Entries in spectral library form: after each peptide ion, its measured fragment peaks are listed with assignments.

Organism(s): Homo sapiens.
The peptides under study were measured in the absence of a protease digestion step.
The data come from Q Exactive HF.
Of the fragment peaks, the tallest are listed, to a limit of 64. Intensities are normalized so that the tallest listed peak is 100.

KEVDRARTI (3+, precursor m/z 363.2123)
129.1026[4.5]
178.1513[1.3]
183.1133[2.5]
201.1240[4.1]
211.1085[1.0]
213.1241[1.6]
233.1502[1.4] y2
241.1190[1.0] b2-17
389.2521[1.0] y3
460.2891[3.4] y4
503.3058[4.6]
599.3642[1.7] y5-17
601.3069[1.6]
616.3544[1.4]
616.3901[9.5] y5
685.3649[1.0]
692.3497[1.4]
710.3602[1.2]
714.3915[8.5] y6-17
717.4020[9.0]
727.3860[3.8]
731.4173[1.9] y6
745.3968[8.6]
793.3979[1.3]
800.4389[1.2]
811.4083[1.0]
813.4601[2.0] y7-17
828.4346[8.1]
830.4861[18.9] y7
846.4448[57.5]
856.4288[2.2]
856.4648[3.5]
874.4401[2.0]
915.5027[3.1]
941.5184[11.0] y8-18
957.5128[21.3]
959.5290[100.0] y8
969.5129[4.9]
974.5394[3.7]
987.5237[1.9]
1052.5867[1.2]
1070.5977[14.1]
1404.7947[1.3]
Estimated confidence: 99%

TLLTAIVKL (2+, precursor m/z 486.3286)
101.0713[1.4]
110.0717[1.9]
120.0812[2.2]
129.1027[21.3]
136.0762[2.0]
157.1340[8.1] internal AI-28
161.0926[6.9]
178.1530[3.4]
185.1290[5.4] internal AI
187.1447[90.7] a2
197.1290[1.6] b2-18
213.0667[2.2]
215.1398[42.6] b2
228.1714[6.5] internal VK
260.1977[17.9] y2
268.1663[3.9] internal LTA-18
285.2290[1.4]
286.1771[8.8] internal LTA
328.2242[6.0] b3
329.1830[3.9]
349.1156[3.4]
359.2665[10.4] y3
362.1778[1.8]
367.2351[1.7]
371.1832[1.5]
371.2666[4.0]
385.2458[9.9] internal TAIV
397.6967[1.9]
399.2615[8.6] internal LLTA
425.1470[3.9]
429.2723[1.7] b4
469.3115[1.8]
470.3352[2.9]
472.3508[5.2] y4
480.3198[3.5]
482.2985[3.1] b5-18
498.3303[7.9]
500.3095[2.1] b5
509.2371[1.5]
538.1198[1.5]
541.2639[1.7]
543.3881[13.8] y5
567.3876[1.4]
588.2433[2.3]
593.2371[3.0]
595.3829[1.5] b6-18
610.2642[2.1]
613.3919[1.8] b6
626.2952[3.8]
626.4259[3.8] y6-18
628.2744[1.5]
644.4363[40.6] y6
664.2747[1.4]
681.3011[2.6]
694.4526[1.4] b7-18
723.3492[1.8]
739.5104[12.1] y7-18
757.5204[100.0] y7
794.3859[5.7]
812.3970[2.6]
852.5943[1.9] y8-18
865.4234[2.1]
870.6039[4.8] y8
953.6408[3.4]
Estimated confidence: 99%

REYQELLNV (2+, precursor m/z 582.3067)
102.0554[1.2] E immonium
110.0717[1.3]
118.0867[3.0] y1
120.0813[1.6]
129.1027[6.0]
136.0763[3.5] Y immonium
152.0711[1.0]
173.0928[2.1]
178.1522[2.1]
186.1243[3.6]
187.1083[1.1]
198.0768[6.7]
199.1812[1.3] internal LL-28
214.1194[2.0] y2-18
215.1035[13.4] y2-17
227.1762[1.1] internal LL
228.1352[7.5] internal LN
229.1191[1.9]
232.1300[22.5] y2
282.1823[2.6]
328.1880[1.9] y3-17
342.2035[1.1]
345.2144[2.1] y3
367.0794[2.5]
410.1218[8.8]
428.1323[3.0]
449.2157[3.1] b3
490.0884[1.4]
508.0988[2.4]
549.2802[1.0] a4
577.2750[14.0] b4
678.3233[4.5] a5
689.2913[1.6] b5-17
706.3181[88.4] b5
773.3950[4.6]
776.9011[1.4]
791.4077[10.1] a6
801.3919[2.3] b6-18
802.3792[1.3] b6-17
818.4199[1.2]
819.4025[100.0] b6
904.4916[33.4] a7
914.4760[1.3] b7-18
915.4615[1.1] b7-17
931.4763[2.3]
932.4865[97.5] b7
1018.5346[2.8] a8
1029.5024[2.1] b8-17
1046.5291[17.3] b8
1047.5168[41.7]
1145.5974[2.1]
Estimated confidence: 99%

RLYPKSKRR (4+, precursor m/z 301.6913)
110.0715[2.2]
112.0872[7.0] R-17 immonium
113.0712[1.1]
115.0869[1.4]
116.0709[1.1]
119.0494[4.4]
121.6029[1.2]
129.1025[25.0]
136.0760[100.0] Y immonium
140.1185[1.3]
157.1086[22.4] y1-18
174.1353[2.9]
175.1194[19.7] y1
178.1511[3.8]
183.1495[4.8]
203.1345[1.4]
211.1447[2.4]
216.1349[1.3] internal KS
225.1716[7.5]
226.1556[4.4] internal PK
242.1981[45.7] a2
253.1663[2.7] b2-17
269.2092[1.6]
270.1931[57.3] b2
271.1895[1.1]
273.1509[1.4]
307.7094[1.1]
314.1940[1.9] y2-17
331.2209[1.1] y2
338.2270[2.8]
347.2307[1.1]
372.2368[2.1] internal SKR
377.2468[1.5] y6-18(2+)
388.2355[1.7]
390.2471[8.0]
405.2619[23.1] a3
415.2465[1.4] b3-18
433.2568[19.6] b3
442.2895[3.5] y3-17
459.3158[1.6] y3
468.3053[1.2]
486.3158[5.4]
500.3318[3.6] internal KSKR
504.3264[4.1]
511.3107[1.4]
512.2952[1.8] b4-18
518.3419[4.5]
528.3372[1.3] y4-18
529.3218[29.0] y4-17
546.3484[35.4] y4
597.3847[4.4] internal PKSKR
614.4113[3.5]
615.3950[8.6]
632.4221[2.2]
640.3907[5.6] b5-18
656.4352[3.2] y5-18
657.4173[27.4] y5-17
674.4440[52.0] y5
711.4648[1.2]
729.4747[1.8]
754.4696[19.2] y6-17
771.4966[87.2] y6
934.5597[2.0] y7
1203.7441[4.8] parent
Estimated confidence: 99%